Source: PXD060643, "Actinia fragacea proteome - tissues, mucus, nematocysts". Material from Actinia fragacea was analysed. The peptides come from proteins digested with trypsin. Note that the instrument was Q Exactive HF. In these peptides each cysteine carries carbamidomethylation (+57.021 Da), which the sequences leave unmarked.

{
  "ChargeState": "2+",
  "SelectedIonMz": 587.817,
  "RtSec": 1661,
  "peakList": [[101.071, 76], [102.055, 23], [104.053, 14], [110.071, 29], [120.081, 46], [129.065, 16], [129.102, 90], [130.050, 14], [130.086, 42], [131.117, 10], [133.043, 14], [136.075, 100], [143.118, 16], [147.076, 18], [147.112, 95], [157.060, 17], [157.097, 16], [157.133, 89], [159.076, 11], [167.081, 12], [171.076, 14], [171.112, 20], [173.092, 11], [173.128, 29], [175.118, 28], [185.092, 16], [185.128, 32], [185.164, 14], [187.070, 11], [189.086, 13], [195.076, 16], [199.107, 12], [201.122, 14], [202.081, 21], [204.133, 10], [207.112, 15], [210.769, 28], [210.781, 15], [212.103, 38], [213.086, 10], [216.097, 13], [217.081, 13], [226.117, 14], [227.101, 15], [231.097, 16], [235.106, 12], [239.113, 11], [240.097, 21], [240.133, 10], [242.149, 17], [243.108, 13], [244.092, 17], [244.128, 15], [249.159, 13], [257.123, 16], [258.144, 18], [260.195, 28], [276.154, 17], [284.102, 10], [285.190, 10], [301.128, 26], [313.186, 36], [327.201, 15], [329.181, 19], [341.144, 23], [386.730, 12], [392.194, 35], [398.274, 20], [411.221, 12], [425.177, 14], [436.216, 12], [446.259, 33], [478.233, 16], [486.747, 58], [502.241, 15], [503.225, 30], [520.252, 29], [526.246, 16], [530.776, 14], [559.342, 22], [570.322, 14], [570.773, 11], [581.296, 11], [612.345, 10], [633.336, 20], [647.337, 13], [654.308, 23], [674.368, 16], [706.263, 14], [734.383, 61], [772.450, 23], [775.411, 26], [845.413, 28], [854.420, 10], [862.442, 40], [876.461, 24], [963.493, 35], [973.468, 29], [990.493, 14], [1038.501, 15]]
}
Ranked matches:
* ALQQTIQNMK, probability 0.99
Formula: C49H87N15O16S | Cleavages seen: 7 of 9 | Protein: A disintegrin and metalloproteinase with thrombospondin motifs 6-like (LOC116297716, A0A6P8HZR2) | Measured neutral mass: 1173.619 Da
Explained peaks:
147.112,y1
392.194,y3
520.252,y4
633.336,y5
734.383,y6
862.442,y7
990.493,y8
185.128,b2
313.186,b3
129.102,y1-H2O
130.086,y1-NH3
502.241,y4-H2O
503.225,y4-NH3
845.413,y7-NH3
973.468,y8-NH3
486.747,y8-H2O^2
157.133,a2
285.190,a3
101.071,imm. Q
104.053,imm. M
Looks chimeric with: NPSTTDLGLEK [z=2] - b2 212.103, y2 276.154, y4 446.259, y5 559.342, y6 674.368, y7 775.411, y8 876.461, y9 963.493